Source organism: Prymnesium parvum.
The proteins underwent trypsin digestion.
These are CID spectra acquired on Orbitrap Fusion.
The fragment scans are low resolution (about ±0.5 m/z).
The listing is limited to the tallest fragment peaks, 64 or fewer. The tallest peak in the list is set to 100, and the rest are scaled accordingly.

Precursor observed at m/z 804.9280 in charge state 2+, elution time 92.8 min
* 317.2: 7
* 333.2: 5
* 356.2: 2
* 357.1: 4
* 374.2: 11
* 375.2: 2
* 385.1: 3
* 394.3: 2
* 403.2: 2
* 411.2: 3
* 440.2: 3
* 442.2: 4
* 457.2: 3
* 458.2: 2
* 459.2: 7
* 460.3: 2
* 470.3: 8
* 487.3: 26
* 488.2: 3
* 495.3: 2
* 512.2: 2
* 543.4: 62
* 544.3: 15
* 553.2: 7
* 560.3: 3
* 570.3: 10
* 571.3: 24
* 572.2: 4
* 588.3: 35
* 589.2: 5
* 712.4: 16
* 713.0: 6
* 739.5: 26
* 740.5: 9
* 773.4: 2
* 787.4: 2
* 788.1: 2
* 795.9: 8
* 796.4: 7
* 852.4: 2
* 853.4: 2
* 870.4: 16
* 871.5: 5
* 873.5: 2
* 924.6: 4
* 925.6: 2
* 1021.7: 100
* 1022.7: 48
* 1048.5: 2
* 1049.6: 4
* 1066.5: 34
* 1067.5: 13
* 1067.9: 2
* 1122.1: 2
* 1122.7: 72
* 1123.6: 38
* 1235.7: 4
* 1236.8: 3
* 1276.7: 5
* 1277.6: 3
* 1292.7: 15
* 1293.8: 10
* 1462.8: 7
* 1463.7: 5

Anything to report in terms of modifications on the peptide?
No.

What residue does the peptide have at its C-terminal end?
Lysine (K).

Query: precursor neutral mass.
The m/z less the proton mass (1.00728), all multiplied by 2, is 1607.841 Da.

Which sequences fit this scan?
NAMGITPGQPVPLWK (99%)

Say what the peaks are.
317.2: b3; 333.2: y2; 356.2: b4-18; 357.1: b4-17; 374.2: b4; 375.2: b4 isotope; 459.2: a5; 470.3: b5-17; 487.3: b5; 488.2: b5 isotope; 543.4: y4; 544.3: y4 isotope; 560.3: a6; 570.3: b6-18; 571.3: b6-17; 572.2: b6-17 isotope; 588.3: b6; 589.2: b6 isotope; 712.4: y13^2+; 739.5: y6; 740.5: y6 isotope; 795.9: precursor-18^2+; 852.4: b9-18; 870.4: b9; 871.5: b9 isotope; 924.6: y8; 925.6: y8 isotope; 1021.7: y9; 1022.7: y9 isotope; 1048.5: b11-18; 1049.6: b11-17; 1066.5: b11; 1067.5: b11 isotope; 1122.7: y10; 1123.6: y10 isotope; 1235.7: y11; 1236.8: y11 isotope; 1276.7: b13; 1277.6: b13 isotope; 1292.7: y12; 1293.8: y12 isotope; 1462.8: b14; 1463.7: b14 isotope

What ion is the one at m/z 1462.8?
The signal at m/z 1462.8 corresponds to b14, namely the first 14 residues (NAMGITPGQPVPLW), charge 1+.

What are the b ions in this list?
b3, b4, b5, b6, b9, b11, b13 and b14.